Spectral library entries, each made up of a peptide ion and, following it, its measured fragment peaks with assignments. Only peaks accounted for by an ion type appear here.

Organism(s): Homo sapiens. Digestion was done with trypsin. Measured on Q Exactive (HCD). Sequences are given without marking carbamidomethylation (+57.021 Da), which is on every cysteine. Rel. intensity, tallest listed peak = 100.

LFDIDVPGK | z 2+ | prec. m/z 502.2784
m/z=120.0813 intensity=71 id=imm(F)
m/z=129.1027 intensity=20 id=y1-H2O
m/z=130.0868 intensity=4 id=y1-NH3
m/z=147.1131 intensity=17 id=y1
m/z=169.1334 intensity=3 id=int VP-CO
m/z=186.1248 intensity=3 id=y2-H2O
m/z=197.1279 intensity=4 id=int VP
m/z=201.1234 intensity=14 id=int DI-CO
m/z=204.1344 intensity=13 id=y2
m/z=229.1184 intensity=4 id=int DI
m/z=233.1655 intensity=45 id=a2
m/z=261.1597 intensity=5 id=b2
m/z=263.1006 intensity=3 id=int FD
m/z=283.1740 intensity=3 id=y3-H2O
m/z=301.1875 intensity=100 id=y3
m/z=344.1466 intensity=20 id=int DID
m/z=376.1861 intensity=4 id=b3
m/z=400.2571 intensity=11 id=y4
m/z=515.2804 intensity=3 id=y5
m/z=628.3727 intensity=3 id=y6
m/z=743.3925 intensity=13 id=y7
m/z=890.4608 intensity=3 id=y8
Posterior probability: 99%

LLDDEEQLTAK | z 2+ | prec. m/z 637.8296
m/z=101.0717 intensity=6 id=imm(Q)
m/z=102.0555 intensity=15 id=imm(E)
m/z=129.1027 intensity=22 id=y1-H2O
m/z=130.0861 intensity=7 id=y1-NH3
m/z=147.1134 intensity=19 id=y1
m/z=197.1287 intensity=14 id=int LT-H2O
m/z=199.1810 intensity=100 id=a2
m/z=201.1232 intensity=11 id=y2-NH3
m/z=215.1391 intensity=30 id=int LT
m/z=218.1504 intensity=5 id=y2
m/z=227.1762 intensity=19 id=b2
m/z=229.1190 intensity=5 id=int LD
m/z=242.1505 intensity=11 id=int QL
m/z=245.0771 intensity=4 id=int DE
m/z=258.1078 intensity=3 id=int EQ
m/z=319.1988 intensity=20 id=y3
m/z=342.2042 intensity=5 id=b3
m/z=344.1485 intensity=3 id=int LDD
m/z=360.1039 intensity=4 id=int DDE
m/z=371.1962 intensity=3 id=int EQL
m/z=432.2825 intensity=11 id=y4
m/z=489.1479 intensity=5 id=int DDEE
m/z=560.3446 intensity=5 id=y5
m/z=689.3902 intensity=6 id=y6
m/z=818.4244 intensity=12 id=y7
m/z=933.4554 intensity=17 id=y8
m/z=1048.4791 intensity=54 id=y9
Posterior probability: 99%